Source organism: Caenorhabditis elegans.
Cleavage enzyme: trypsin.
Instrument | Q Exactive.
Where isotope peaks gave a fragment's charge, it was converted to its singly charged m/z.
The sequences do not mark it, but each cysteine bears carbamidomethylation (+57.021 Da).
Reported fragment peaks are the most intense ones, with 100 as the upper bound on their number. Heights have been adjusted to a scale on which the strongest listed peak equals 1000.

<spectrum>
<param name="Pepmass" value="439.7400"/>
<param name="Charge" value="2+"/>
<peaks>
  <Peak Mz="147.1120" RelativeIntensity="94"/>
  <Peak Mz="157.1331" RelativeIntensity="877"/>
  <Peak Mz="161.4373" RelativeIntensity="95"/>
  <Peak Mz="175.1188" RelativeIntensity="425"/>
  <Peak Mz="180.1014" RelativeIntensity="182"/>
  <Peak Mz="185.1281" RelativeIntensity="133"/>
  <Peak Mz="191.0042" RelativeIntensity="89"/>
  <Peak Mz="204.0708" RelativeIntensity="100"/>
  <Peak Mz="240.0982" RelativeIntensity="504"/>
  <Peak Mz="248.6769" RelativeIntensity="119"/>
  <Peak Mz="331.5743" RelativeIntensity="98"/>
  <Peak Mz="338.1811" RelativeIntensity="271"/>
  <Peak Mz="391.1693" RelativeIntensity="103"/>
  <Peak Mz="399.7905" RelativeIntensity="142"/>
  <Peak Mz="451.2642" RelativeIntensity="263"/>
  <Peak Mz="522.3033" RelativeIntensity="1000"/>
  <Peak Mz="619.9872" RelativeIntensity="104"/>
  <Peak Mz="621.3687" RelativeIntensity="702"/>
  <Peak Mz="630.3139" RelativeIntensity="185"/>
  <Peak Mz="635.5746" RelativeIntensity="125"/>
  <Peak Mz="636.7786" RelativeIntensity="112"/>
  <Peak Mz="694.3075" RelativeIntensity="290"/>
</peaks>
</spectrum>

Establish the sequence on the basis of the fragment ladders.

A precursor at m/z 439.7400 with charge 2+ means a neutral mass of 877.465 Da.

y-ion series, C-terminus onward, starting at 19.018 (water plus a proton):
y1 175.1188: +156.1010 = R
y2 338.1811: +163.0623 = Y
y3 451.2642: +113.0831 = L/I
y4 522.3033: +71.0391 = A
y5 621.3687: +99.0654 = V
From the final y ion to the full peptide (MH+): 257.10 = a mass that would fit A + W, or E + Q

Combined: <gap 257.10>VALYR. These steps give only the mass of each gap. Any L could be I.

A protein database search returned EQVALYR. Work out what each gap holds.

The gap of 257.10 is EQ, calculated 257.101.
Calculated mass 877.466 Da; observed 877.465 Da.

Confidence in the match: 0.99
Peaks accounted for: internal AL-CO = 157.13 | y1 = 175.12 | internal AL = 185.13 | b2-H2O = 240.10 | y2 = 338.18 | y3 = 451.26 | y4 = 522.30 | y5 = 621.37